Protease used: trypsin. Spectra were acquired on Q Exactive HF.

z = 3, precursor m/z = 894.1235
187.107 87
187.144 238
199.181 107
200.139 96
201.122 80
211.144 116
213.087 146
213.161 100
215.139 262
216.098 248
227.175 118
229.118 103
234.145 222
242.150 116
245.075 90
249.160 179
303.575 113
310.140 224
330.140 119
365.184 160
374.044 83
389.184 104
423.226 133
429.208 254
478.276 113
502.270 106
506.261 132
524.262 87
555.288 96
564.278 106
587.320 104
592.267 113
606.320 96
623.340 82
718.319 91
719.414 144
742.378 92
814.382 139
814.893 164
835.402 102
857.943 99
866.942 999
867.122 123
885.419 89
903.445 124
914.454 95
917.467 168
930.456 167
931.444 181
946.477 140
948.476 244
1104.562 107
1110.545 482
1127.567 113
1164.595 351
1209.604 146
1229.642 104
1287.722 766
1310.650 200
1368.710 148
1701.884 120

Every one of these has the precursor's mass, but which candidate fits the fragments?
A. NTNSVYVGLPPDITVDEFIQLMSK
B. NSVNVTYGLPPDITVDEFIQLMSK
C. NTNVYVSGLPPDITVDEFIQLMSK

C, peptide NTNVYVSGLPPDITVDEFIQLMSK.

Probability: 0.99
Assignments:
216.098 b2
234.145 y2
310.140 internal-PPD
330.140 b3
365.184 y3
423.226 internal-LPPD
429.208 b4
478.276 y4
564.278 a5
592.267 b5
606.320 y5
623.340 internal-PPDITV
719.414 y6
835.402 b8
857.943 y15-H2O^2+
866.942 y15^2+
930.456 b9-H2O
931.444 b9-NH3
948.476 b9
1110.545 y9
1209.604 y10
1310.650 y11